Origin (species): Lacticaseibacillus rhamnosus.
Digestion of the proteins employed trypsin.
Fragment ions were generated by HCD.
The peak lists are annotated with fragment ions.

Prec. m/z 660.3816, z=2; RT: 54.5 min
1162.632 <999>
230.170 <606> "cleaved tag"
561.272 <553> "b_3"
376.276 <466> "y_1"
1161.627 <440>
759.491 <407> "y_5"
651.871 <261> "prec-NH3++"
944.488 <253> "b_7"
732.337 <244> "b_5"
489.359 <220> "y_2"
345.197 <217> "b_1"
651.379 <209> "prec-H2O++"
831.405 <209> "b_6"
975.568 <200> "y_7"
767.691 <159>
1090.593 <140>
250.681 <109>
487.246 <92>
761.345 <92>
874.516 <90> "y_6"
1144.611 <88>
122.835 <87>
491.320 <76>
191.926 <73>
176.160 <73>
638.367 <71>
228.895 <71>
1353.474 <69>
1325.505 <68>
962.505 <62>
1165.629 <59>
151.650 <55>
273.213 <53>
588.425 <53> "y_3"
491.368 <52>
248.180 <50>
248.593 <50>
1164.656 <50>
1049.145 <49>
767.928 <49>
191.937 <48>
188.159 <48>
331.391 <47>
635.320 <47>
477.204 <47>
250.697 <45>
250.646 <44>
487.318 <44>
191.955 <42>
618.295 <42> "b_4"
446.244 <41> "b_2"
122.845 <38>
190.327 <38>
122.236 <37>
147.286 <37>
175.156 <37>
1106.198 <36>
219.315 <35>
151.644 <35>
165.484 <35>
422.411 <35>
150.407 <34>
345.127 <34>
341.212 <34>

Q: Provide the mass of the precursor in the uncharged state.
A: From (m/z − 1.00728) × 2 we get 1318.749 Da.

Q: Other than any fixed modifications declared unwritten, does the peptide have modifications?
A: Yes (a TMT 6/10/11-plex tag on the N-terminus and a TMT 6/10/11-plex tag on K8).

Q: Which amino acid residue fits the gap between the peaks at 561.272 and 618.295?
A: Between the peaks lies a gap of 57.023, matching glycine (G), for which the residue mass is 57.021.

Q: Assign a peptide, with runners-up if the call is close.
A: (+229.16)-DTDGNVIK(+229.16)
Estimated confidence: 99%
Close rivals: none found

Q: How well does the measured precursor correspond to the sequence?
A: Calculated m/z 660.3822 implies an error of -0.9 ppm.

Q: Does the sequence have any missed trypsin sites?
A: None were missed.

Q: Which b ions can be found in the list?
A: b1, b2, b3, b4, b5, b6 and b7.

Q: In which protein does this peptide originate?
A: Bifunctional protein GlmU (glmU, A0AB74I9C1), residues 145 to 152.